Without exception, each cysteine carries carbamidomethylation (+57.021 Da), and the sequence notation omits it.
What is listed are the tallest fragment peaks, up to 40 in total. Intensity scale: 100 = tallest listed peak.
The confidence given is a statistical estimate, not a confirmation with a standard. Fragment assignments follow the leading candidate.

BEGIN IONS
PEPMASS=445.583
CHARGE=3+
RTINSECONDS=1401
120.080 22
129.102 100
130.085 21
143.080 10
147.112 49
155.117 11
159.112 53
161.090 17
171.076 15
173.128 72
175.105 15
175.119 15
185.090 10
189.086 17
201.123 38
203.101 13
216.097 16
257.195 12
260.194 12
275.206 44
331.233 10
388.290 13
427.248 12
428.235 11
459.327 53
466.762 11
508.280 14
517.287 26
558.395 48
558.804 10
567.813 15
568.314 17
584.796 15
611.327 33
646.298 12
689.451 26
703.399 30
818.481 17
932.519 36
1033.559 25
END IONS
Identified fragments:
129.102,y1-H2O
130.085,y1-NH3
147.112,y1
161.090,int ST-CO
171.076,int ST-H2O
173.128,a2
185.090,int TT-H2O
189.086,int ST
201.123,b2
203.101,int TT
216.097,int TN
257.195,y2-H2O
275.206,y2
388.290,y3
459.327,y4
466.762,y8++
508.280,y9-H2O++
517.287,y9++
558.395,y5
558.804,y10-H2O++
567.813,y10++
568.314,y10++ isotope
611.327,y11++
646.298,b6
818.481,y7
932.519,y8
1033.559,y9
Interpretation: LSTTNEMVAIKK
ID confidence: near certain
Modified residues: none
Formula: C57H103N15O19S
Calculated mass: 1333.7275 Da
Share of listed intensity explained: 76%
Bond coverage: 11 of 11
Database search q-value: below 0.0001
Protein match: Glycogen synthase kinase-3 (gsk-3, Q9U2Q9)
Location: 55-66
Measured neutral mass: 1333.727 Da

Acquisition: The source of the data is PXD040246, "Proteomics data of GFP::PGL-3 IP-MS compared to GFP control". The sample comes from Caenorhabditis elegans. Recorded for this sample: material: embryos; treatment: heat stress (26 °C); extract: GFP-Trap immunoprecipitation. The proteins had been digested by trypsin. Fragmentation was carried out by HCD, with Orbitrap Exploris 480 as the instrument.